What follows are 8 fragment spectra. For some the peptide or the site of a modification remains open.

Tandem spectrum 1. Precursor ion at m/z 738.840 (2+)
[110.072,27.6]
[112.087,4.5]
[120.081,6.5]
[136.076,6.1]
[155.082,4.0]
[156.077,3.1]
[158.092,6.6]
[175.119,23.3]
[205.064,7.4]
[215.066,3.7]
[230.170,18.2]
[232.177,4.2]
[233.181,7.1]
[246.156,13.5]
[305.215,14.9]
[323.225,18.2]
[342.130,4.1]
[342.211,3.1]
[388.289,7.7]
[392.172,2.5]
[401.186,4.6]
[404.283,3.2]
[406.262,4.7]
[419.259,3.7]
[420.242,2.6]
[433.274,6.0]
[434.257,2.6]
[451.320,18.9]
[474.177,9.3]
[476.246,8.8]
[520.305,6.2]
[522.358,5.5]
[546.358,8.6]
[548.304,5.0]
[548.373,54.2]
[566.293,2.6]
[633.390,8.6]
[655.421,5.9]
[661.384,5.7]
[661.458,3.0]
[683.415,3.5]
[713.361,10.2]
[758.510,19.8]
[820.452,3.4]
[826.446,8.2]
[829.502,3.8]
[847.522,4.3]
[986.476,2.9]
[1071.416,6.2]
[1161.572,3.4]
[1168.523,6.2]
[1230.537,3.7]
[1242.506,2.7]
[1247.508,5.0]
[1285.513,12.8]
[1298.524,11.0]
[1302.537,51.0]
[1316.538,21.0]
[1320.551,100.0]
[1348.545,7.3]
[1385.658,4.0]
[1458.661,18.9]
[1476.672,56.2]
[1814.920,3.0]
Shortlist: no reliable match
Measured neutral mass: 1475.665 Da

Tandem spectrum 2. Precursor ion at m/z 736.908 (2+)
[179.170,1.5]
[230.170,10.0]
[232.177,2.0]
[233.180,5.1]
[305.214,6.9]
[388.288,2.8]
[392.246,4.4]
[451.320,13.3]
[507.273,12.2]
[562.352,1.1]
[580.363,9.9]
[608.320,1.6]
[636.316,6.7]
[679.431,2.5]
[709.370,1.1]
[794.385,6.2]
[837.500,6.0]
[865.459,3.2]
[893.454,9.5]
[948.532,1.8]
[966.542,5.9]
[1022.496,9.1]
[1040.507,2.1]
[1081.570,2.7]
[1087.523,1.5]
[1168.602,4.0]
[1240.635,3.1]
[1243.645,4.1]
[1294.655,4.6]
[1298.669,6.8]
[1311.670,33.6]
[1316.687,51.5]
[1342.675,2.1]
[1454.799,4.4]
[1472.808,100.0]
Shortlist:
1) [TMTpro]-SDETGVEK[TMTpro] [0.95]
Molecular formula: C50[13C]14H107N11[15N]4O23 | Share of listed intensity explained: 59% | Measured neutral mass: 1471.801 Da
Peak identities:
[179.170,1.5] "none"
[230.170,10.0] "none"
[232.177,2.0] "none"
[233.180,5.1] "none"
[305.214,6.9] "tag ion"
[388.288,2.8] "none"
[392.246,4.4] "b1"
[451.320,13.3] "y1"
[507.273,12.2] "b2"
[562.352,1.1] "y2-H2O"
[580.363,9.9] "y2"
[608.320,1.6] "a3"
[636.316,6.7] "b3"
[679.431,2.5] "y3"
[709.370,1.1] "none"
[794.385,6.2] "b5"
[837.500,6.0] "y5"
[865.459,3.2] "a6"
[893.454,9.5] "b6"
[948.532,1.8] "y6-H2O"
[966.542,5.9] "y6"
[1022.496,9.1] "b7"
[1040.507,2.1] "none"
[1081.570,2.7] "y7"
[1087.523,1.5] "none"
[1168.602,4.0] "none"
[1240.635,3.1] "none"
[1243.645,4.1] "none"
[1294.655,4.6] "none"
[1298.669,6.8] "none"
[1311.670,33.6] "none"
[1316.687,51.5] "none"
[1342.675,2.1] "none"
[1454.799,4.4] "none"
[1472.808,100.0] "parent"

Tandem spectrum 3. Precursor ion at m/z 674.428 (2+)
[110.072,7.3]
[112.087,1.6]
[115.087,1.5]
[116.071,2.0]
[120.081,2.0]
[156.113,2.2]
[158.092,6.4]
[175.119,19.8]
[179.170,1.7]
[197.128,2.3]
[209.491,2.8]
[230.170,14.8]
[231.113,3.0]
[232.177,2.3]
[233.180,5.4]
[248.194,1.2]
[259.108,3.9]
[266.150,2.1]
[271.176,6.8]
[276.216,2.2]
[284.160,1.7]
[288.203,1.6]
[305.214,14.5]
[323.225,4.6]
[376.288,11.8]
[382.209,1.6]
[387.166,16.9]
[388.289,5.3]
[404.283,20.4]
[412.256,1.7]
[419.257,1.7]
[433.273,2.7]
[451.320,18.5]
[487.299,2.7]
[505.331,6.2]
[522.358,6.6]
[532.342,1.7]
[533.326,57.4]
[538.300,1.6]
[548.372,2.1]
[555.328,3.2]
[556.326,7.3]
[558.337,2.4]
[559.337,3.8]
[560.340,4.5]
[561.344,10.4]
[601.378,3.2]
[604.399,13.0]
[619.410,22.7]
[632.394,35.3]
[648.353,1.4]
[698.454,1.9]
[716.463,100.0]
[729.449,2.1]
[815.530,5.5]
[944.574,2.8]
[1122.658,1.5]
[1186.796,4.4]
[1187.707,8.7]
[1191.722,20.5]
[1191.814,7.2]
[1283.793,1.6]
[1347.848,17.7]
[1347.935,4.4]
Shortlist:
1) [TMTpro]-VEVPPAK[TMTpro] [0.95]
Molecular formula: C50[13C]14H108N10[15N]4O16 | Share of listed intensity explained: 61% | Measured neutral mass: 1346.841 Da
Peak identities:
[110.072,7.3] "none"
[112.087,1.6] "none"
[115.087,1.5] "none"
[116.071,2.0] "none"
[120.081,2.0] "none"
[156.113,2.2] "none"
[158.092,6.4] "none"
[175.119,19.8] "none"
[179.170,1.7] "none"
[197.128,2.3] "VP internal"
[209.491,2.8] "none"
[230.170,14.8] "none"
[231.113,3.0] "none"
[232.177,2.3] "none"
[233.180,5.4] "none"
[248.194,1.2] "none"
[259.108,3.9] "none"
[266.150,2.1] "PPA internal"
[271.176,6.8] "none"
[276.216,2.2] "none"
[284.160,1.7] "none"
[288.203,1.6] "none"
[305.214,14.5] "tag ion"
[323.225,4.6] "none"
[376.288,11.8] "a1"
[382.209,1.6] "none"
[387.166,16.9] "none"
[388.289,5.3] "none"
[404.283,20.4] "b1"
[412.256,1.7] "none"
[419.257,1.7] "none"
[433.273,2.7] "none"
[451.320,18.5] "y1"
[487.299,2.7] "none"
[505.331,6.2] "a2"
[522.358,6.6] "y2"
[532.342,1.7] "none"
[533.326,57.4] "b2"
[538.300,1.6] "none"
[548.372,2.1] "none"
[555.328,3.2] "none"
[556.326,7.3] "none"
[558.337,2.4] "none"
[559.337,3.8] "none"
[560.340,4.5] "none"
[561.344,10.4] "none"
[601.378,3.2] "none"
[604.399,13.0] "a3"
[619.410,22.7] "y3"
[632.394,35.3] "b3"
[648.353,1.4] "none"
[698.454,1.9] "y4-H2O"
[716.463,100.0] "y4"
[729.449,2.1] "b4"
[815.530,5.5] "y5"
[944.574,2.8] "y6"
[1122.658,1.5] "none"
[1186.796,4.4] "none"
[1187.707,8.7] "none"
[1191.722,20.5] "none"
[1191.814,7.2] "none"
[1283.793,1.6] "none"
[1347.848,17.7] "parent"
[1347.935,4.4] "none"

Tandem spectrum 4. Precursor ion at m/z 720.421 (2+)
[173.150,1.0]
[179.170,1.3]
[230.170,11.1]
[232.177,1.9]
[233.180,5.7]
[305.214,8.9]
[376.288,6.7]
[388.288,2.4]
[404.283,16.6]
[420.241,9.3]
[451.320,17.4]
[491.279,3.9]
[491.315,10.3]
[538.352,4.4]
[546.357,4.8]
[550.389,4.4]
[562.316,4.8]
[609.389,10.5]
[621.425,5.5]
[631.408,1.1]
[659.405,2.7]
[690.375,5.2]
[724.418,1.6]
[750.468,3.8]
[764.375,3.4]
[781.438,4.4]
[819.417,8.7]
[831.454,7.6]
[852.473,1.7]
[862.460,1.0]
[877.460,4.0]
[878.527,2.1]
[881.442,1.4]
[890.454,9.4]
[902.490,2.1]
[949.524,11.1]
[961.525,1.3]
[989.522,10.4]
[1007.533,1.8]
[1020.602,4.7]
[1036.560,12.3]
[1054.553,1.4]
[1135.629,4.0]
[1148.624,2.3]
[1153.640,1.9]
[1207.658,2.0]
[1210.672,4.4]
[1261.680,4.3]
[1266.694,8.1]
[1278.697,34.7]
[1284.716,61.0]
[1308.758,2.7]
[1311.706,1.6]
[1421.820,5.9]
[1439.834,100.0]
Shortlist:
1) [TMTpro]-VSPAGDASK[TMTpro] [0.99]
Molecular formula: C50[13C]14H108N12[15N]4O20 | Share of listed intensity explained: 49% | Measured neutral mass: 1438.827 Da
Peak identities:
[173.150,1.0] "none"
[179.170,1.3] "none"
[230.170,11.1] "none"
[232.177,1.9] "none"
[233.180,5.7] "none"
[305.214,8.9] "tag ion"
[376.288,6.7] "a1"
[388.288,2.4] "none"
[404.283,16.6] "b1"
[420.241,9.3] "none"
[451.320,17.4] "y1"
[491.279,3.9] "none"
[491.315,10.3] "b2"
[538.352,4.4] "y2"
[546.357,4.8] "none"
[550.389,4.4] "none"
[562.316,4.8] "none"
[609.389,10.5] "y3"
[621.425,5.5] "none"
[631.408,1.1] "a4"
[659.405,2.7] "b4"
[690.375,5.2] "none"
[724.418,1.6] "y4"
[750.468,3.8] "none"
[764.375,3.4] "none"
[781.438,4.4] "y5"
[819.417,8.7] "none"
[831.454,7.6] "b6"
[852.473,1.7] "y6"
[862.460,1.0] "none"
[877.460,4.0] "none"
[878.527,2.1] "none"
[881.442,1.4] "none"
[890.454,9.4] "none"
[902.490,2.1] "b7"
[949.524,11.1] "y7"
[961.525,1.3] "a8"
[989.522,10.4] "b8"
[1007.533,1.8] "none"
[1020.602,4.7] "none"
[1036.560,12.3] "y8"
[1054.553,1.4] "none"
[1135.629,4.0] "none"
[1148.624,2.3] "none"
[1153.640,1.9] "none"
[1207.658,2.0] "none"
[1210.672,4.4] "none"
[1261.680,4.3] "none"
[1266.694,8.1] "none"
[1278.697,34.7] "none"
[1284.716,61.0] "none"
[1308.758,2.7] "none"
[1311.706,1.6] "none"
[1421.820,5.9] "none"
[1439.834,100.0] "parent"

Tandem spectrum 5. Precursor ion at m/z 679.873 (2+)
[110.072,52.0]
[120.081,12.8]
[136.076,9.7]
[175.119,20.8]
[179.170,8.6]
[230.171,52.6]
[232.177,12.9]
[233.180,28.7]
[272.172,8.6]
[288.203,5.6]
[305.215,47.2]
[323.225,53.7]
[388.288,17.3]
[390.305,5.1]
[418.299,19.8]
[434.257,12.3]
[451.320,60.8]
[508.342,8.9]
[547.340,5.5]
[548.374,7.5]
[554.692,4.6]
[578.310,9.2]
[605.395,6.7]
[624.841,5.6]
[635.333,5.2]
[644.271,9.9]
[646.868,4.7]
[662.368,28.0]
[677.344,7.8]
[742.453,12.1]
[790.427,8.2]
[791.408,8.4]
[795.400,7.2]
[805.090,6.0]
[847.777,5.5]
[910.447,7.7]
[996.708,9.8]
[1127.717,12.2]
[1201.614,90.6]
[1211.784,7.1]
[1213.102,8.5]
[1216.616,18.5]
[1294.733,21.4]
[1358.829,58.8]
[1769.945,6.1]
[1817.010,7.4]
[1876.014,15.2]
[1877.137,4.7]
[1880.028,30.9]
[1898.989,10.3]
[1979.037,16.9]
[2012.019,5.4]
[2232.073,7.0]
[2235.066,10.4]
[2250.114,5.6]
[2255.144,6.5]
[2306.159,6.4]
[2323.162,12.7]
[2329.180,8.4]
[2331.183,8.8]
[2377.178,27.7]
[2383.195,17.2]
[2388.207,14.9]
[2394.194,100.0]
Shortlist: unidentified
Measured neutral mass: 1357.731 Da

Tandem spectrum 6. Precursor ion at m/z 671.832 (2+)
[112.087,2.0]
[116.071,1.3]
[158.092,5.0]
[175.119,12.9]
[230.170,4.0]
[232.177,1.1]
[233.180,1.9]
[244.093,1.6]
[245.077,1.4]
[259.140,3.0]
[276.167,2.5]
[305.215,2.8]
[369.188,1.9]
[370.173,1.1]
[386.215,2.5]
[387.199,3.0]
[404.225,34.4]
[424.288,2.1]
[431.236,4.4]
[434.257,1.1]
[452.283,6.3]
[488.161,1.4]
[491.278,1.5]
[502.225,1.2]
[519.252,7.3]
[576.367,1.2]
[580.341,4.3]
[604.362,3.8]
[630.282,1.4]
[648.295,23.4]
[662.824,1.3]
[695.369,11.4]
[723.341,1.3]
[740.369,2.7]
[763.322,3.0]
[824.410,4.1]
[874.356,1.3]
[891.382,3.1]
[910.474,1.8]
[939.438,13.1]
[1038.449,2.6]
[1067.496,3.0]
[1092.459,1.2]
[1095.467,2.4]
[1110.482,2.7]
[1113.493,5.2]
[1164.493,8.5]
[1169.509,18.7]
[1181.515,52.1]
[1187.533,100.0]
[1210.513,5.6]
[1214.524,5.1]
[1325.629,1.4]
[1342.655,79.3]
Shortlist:
1) [TMTpro]-FQDEDQTR [0.99]
Molecular formula: C50[13C]7H88N14[15N]2O21 | Share of listed intensity explained: 50% | Measured neutral mass: 1341.649 Da
Peak identities:
[112.087,2.0] "Imm-R-NH3"
[116.071,1.3] "none"
[158.092,5.0] "y1-NH3"
[175.119,12.9] "y1"
[230.170,4.0] "none"
[232.177,1.1] "none"
[233.180,1.9] "none"
[244.093,1.6] "none"
[245.077,1.4] "none"
[259.140,3.0] "y2-NH3"
[276.167,2.5] "y2"
[305.215,2.8] "tag ion"
[369.188,1.9] "none"
[370.173,1.1] "none"
[386.215,2.5] "y3-H2O"
[387.199,3.0] "y3-NH3"
[404.225,34.4] "y3"
[424.288,2.1] "a1"
[431.236,4.4] "none"
[434.257,1.1] "none"
[452.283,6.3] "b1"
[488.161,1.4] "QDED internal"
[491.278,1.5] "none"
[502.225,1.2] "y4-NH3"
[519.252,7.3] "y4"
[576.367,1.2] "none"
[580.341,4.3] "b2"
[604.362,3.8] "none"
[630.282,1.4] "y5-H2O"
[648.295,23.4] "y5"
[662.824,1.3] "parent-H2O 2+"
[695.369,11.4] "b3"
[723.341,1.3] "none"
[740.369,2.7] "none"
[763.322,3.0] "y6"
[824.410,4.1] "b4"
[874.356,1.3] "y7-NH3"
[891.382,3.1] "y7"
[910.474,1.8] "none"
[939.438,13.1] "b5"
[1038.449,2.6] "none"
[1067.496,3.0] "b6"
[1092.459,1.2] "none"
[1095.467,2.4] "none"
[1110.482,2.7] "none"
[1113.493,5.2] "none"
[1164.493,8.5] "none"
[1169.509,18.7] "none"
[1181.515,52.1] "none"
[1187.533,100.0] "none"
[1210.513,5.6] "none"
[1214.524,5.1] "none"
[1325.629,1.4] "none"
[1342.655,79.3] "parent"

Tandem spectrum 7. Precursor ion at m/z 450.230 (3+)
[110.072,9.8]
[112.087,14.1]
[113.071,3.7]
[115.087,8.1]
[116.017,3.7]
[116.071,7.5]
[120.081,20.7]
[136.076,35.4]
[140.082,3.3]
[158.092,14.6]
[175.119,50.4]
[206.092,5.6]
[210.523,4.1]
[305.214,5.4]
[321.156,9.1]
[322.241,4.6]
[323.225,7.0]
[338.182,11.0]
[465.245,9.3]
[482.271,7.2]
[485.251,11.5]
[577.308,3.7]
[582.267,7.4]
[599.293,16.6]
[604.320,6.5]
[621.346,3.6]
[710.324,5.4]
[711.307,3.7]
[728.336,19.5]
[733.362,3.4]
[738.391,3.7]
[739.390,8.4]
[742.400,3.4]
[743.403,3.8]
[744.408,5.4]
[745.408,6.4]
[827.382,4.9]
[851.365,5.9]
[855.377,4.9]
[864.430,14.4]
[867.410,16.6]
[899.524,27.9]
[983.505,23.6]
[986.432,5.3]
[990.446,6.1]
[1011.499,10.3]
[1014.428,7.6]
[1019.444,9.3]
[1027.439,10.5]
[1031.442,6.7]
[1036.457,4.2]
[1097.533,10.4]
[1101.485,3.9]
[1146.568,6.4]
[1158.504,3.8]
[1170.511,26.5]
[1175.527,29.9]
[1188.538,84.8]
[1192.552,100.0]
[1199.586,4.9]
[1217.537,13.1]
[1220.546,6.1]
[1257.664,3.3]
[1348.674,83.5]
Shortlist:
1) [TMTpro]-C[Carbamidomethyl]RENFYR [0.98]
Molecular formula: C52[13C]7H90N16[15N]2O16S | Share of listed intensity explained: 45% | Measured neutral mass: 1347.668 Da
Peak identities:
[110.072,9.8] "none"
[112.087,14.1] "Imm-R-NH3"
[113.071,3.7] "none"
[115.087,8.1] "none"
[116.017,3.7] "none"
[116.071,7.5] "none"
[120.081,20.7] "Imm-F"
[136.076,35.4] "Imm-Y"
[140.082,3.3] "none"
[158.092,14.6] "y1-NH3"
[175.119,50.4] "y1"
[206.092,5.6] "none"
[210.523,4.1] "none"
[305.214,5.4] "tag ion"
[321.156,9.1] "y2-NH3"
[322.241,4.6] "none"
[323.225,7.0] "none"
[338.182,11.0] "y2"
[465.245,9.3] "b1"
[482.271,7.2] "none"
[485.251,11.5] "y3"
[577.308,3.7] "none"
[582.267,7.4] "y4-NH3"
[599.293,16.6] "y4"
[604.320,6.5] "b2-NH3"
[621.346,3.6] "b2"
[710.324,5.4] "y5-H2O"
[711.307,3.7] "y5-NH3"
[728.336,19.5] "y5"
[733.362,3.4] "b3-NH3"
[738.391,3.7] "none"
[739.390,8.4] "none"
[742.400,3.4] "none"
[743.403,3.8] "none"
[744.408,5.4] "none"
[745.408,6.4] "none"
[827.382,4.9] "none"
[851.365,5.9] "none"
[855.377,4.9] "none"
[864.430,14.4] "b4"
[867.410,16.6] "y6-NH3"
[899.524,27.9] "none"
[983.505,23.6] "a5"
[986.432,5.3] "none"
[990.446,6.1] "none"
[1011.499,10.3] "b5"
[1014.428,7.6] "none"
[1019.444,9.3] "none"
[1027.439,10.5] "none"
[1031.442,6.7] "none"
[1036.457,4.2] "none"
[1097.533,10.4] "none"
[1101.485,3.9] "none"
[1146.568,6.4] "none"
[1158.504,3.8] "none"
[1170.511,26.5] "none"
[1175.527,29.9] "none"
[1188.538,84.8] "none"
[1192.552,100.0] "none"
[1199.586,4.9] "none"
[1217.537,13.1] "none"
[1220.546,6.1] "none"
[1257.664,3.3] "none"
[1348.674,83.5] "parent"

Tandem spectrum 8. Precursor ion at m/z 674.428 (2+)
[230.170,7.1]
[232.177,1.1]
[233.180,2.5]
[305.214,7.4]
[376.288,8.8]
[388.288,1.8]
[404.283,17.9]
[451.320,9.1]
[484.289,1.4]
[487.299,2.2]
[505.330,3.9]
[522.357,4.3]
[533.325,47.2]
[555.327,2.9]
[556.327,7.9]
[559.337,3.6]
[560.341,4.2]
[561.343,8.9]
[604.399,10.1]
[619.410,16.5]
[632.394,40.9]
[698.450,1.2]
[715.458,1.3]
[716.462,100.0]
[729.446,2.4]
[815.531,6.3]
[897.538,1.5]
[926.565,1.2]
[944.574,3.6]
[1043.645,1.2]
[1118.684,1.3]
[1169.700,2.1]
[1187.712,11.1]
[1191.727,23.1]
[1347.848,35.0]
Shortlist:
1) [TMTpro]-VEVPPAK[TMTpro] [0.98]
Molecular formula: C50[13C]14H108N10[15N]4O16 | Share of listed intensity explained: 79% | Measured neutral mass: 1346.841 Da
Peak identities:
[230.170,7.1] "none"
[232.177,1.1] "none"
[233.180,2.5] "none"
[305.214,7.4] "tag ion"
[376.288,8.8] "a1"
[388.288,1.8] "none"
[404.283,17.9] "b1"
[451.320,9.1] "y1"
[484.289,1.4] "none"
[487.299,2.2] "none"
[505.330,3.9] "a2"
[522.357,4.3] "y2"
[533.325,47.2] "b2"
[555.327,2.9] "none"
[556.327,7.9] "none"
[559.337,3.6] "none"
[560.341,4.2] "none"
[561.343,8.9] "none"
[604.399,10.1] "a3"
[619.410,16.5] "y3"
[632.394,40.9] "b3"
[698.450,1.2] "y4-H2O"
[715.458,1.3] "none"
[716.462,100.0] "y4"
[729.446,2.4] "b4"
[815.531,6.3] "y5"
[897.538,1.5] "b6"
[926.565,1.2] "y6-H2O"
[944.574,3.6] "y6"
[1043.645,1.2] "none"
[1118.684,1.3] "none"
[1169.700,2.1] "none"
[1187.712,11.1] "none"
[1191.727,23.1] "none"
[1347.848,35.0] "parent"

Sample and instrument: Biological source: Python bivittatus. enzyme=trypsin. The mass spectrometer used for acquisition was Q Exactive HF-X. The peak lists were processed by MaxQuant, which moves fragments of known charge to their 1+ m/z.